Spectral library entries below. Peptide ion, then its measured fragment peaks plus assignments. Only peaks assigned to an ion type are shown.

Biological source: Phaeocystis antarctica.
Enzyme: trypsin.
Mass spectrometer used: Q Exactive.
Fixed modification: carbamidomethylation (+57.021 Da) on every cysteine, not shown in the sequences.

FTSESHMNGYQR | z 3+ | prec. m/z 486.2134
101.071	11	Q immonium
102.055	11	E immonium
104.053	4	M immonium
110.071	62	H immonium
112.087	4	R-NH3 immonium
120.081	100	F immonium
136.075	27	Y immonium
158.092	3	y1-NH3
171.076	4	int(TS-H2O)
175.119	27	y1
189.086	9	int(TS)
217.080	5	int(SE)
221.128	22	a2
225.097	9	int(SH)
249.123	5	b2
286.150	3	y2-NH3
303.176	9	y2
453.205	11	y7^2+
496.720	8	y8^2+
523.259	4	y4
637.303	18	y5
655.278	4	y11^2+
768.344	24	y6
905.393	4	y7
992.422	3	y8
Confidence: almost certain

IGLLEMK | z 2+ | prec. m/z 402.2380
84.045	2	E-H2O immonium
84.081	5	K-NH3 immonium
86.097	100	L/I immonium
102.055	1	E immonium
104.053	2	M immonium
129.102	8	y1-H2O
130.086	3	y1-NH3
143.117	4	a2
147.112	6	y1
171.113	5	b2
199.180	6	int(LL-CO)
227.175	2	int(LL)
243.134	4	int(LE)
260.143	1	y2-H2O
278.153	9	y2
284.196	3	b3
389.185	2	y3-H2O
407.195	2	y3
413.239	3	int(GLLE)
520.279	3	y4
633.362	2	y5
690.385	7	y6
Confidence: almost certain

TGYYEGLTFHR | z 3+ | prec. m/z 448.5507
102.055	5	E immonium
110.071	10	H immonium
112.087	3	R-NH3 immonium
120.081	17	F immonium
131.081	11	a2
136.075	100	Y immonium
158.092	2	y1-NH3
159.076	9	b2
175.119	17	y1
187.144	3	int(LT-CO)
193.097	9	int(GY-CO)
215.138	6	int(LT)
221.092	2	int(GY)
265.118	8	int(YE-CO)
293.112	6	int(YE)
295.151	3	y2-NH3
299.139	9	int(YY-CO)
312.176	7	y2
322.139	3	b3
327.134	2	int(YY)
350.132	3	int(YEG)
421.218	2	y7-H2O^2+
459.245	9	y3
560.293	12	y4
673.376	3	y5
730.397	16	y6
859.437	9	y7
1022.498	3	y8
Confidence: almost certain

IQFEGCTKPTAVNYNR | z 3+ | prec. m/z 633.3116
136.075	9	Y immonium
159.076	3	int(EG-CO)
171.112	6	int(AV)
175.118	19	y1
187.070	5	int(EG)
212.139	6	int(TK-H2O)
225.122	11	b2-NH3
230.149	13	int(TK)
242.149	26	b2
249.123	8	int(FE-CO)
270.144	3	int(PTA)
277.119	9	int(FE)
334.139	7	int(FEG)
467.741	5	y8^2+
566.266	11	y4
665.331	7	y5
690.836	8	y12^2+
736.375	7	y6
755.351	7	y13^2+
755.858	7	y13^2+ M+1
820.396	3	y7-NH3
828.893	27	y14^2+
837.427	10	y7
884.408	8	y15-NH3^2+
916.456	3	y8-H2O
917.453	5	y8-NH3
934.471	100	y8
1062.564	9	y9
1163.601	9	y10
1380.668	7	y12
Confidence: almost certain

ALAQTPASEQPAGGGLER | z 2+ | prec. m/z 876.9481
157.133	10	a2
169.097	2	int(PA)
175.118	5	y1
185.128	17	b2
200.103	8	int(AQ)
212.103	4	int(QT-H2O)
230.114	5	int(QT)
256.128	3	int(PAS)
256.165	7	b3
283.139	5	int(PAGG)
301.150	8	int(AQT)
304.161	1	y2
313.187	3	int(LAQ)
354.176	3	int(QPAG)
384.226	3	b4
385.171	2	int(PASE)
457.275	3	a5
467.261	3	b5-H2O
468.245	2	b5-NH3
474.264	1	y4
485.273	8	b5
513.232	6	int(PASEQ)
531.286	3	y5
588.310	6	y6
625.810	2	y13-H2O^2+
634.813	12	y13^2+
659.345	2	y7
685.334	4	y14^2+
739.373	2	y8-NH3
740.360	3	y15-H2O^2+
756.399	38	y8
867.432	3	y9-NH3
868.425	1	precursor-NH3^2+
884.455	11	y9
1013.497	9	y10
1100.534	13	y11
1171.565	7	y12
1250.612	2	y13-H2O
1251.597	3	y13-NH3
1268.622	100	y13
1369.667	17	y14
1568.764	1	y16
Confidence: almost certain